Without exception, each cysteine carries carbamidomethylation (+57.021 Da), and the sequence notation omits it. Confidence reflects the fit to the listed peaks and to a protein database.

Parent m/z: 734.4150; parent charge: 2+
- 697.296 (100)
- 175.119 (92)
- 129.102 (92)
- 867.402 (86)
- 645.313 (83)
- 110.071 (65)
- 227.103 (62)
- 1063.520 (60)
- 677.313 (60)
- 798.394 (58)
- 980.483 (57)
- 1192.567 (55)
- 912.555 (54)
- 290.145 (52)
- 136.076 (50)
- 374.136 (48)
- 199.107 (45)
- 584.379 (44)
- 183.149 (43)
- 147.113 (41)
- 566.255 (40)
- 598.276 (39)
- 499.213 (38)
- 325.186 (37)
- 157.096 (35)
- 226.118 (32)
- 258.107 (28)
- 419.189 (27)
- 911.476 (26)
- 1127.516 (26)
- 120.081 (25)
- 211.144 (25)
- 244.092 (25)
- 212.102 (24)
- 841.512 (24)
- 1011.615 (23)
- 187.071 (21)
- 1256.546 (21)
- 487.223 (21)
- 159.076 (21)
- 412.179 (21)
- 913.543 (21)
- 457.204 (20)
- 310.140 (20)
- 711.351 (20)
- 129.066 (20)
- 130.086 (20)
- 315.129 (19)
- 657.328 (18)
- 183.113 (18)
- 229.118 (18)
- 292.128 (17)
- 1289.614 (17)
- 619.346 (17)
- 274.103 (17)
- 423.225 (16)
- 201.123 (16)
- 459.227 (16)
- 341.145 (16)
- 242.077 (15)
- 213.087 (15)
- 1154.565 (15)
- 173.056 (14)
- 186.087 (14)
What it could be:
1. AGEQAVASGLPNILK: 0.90
Modified residues: none | Chemical formula: C64H110N18O21 | Theoretical neutral mass: 1466.8093 Da | Observed mass: 1466.815 Da | Termini: one end was not made by the enzyme | Stretches of unproven order: A1-G2, Q4-A5, S8-L10, P11-L14
Matched peaks:
129.066 → b2+
129.102 → y1-H2O+
130.086 → y1-NH3+
147.113 → y1+
258.107 → b3+
457.204 → b5+
584.379 → y5+
841.512 → y8+
912.555 → y9+
1011.615 → y10+

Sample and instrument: Digested with trypsin. Fragmentation was carried out by HCD, with Q Exactive as the instrument.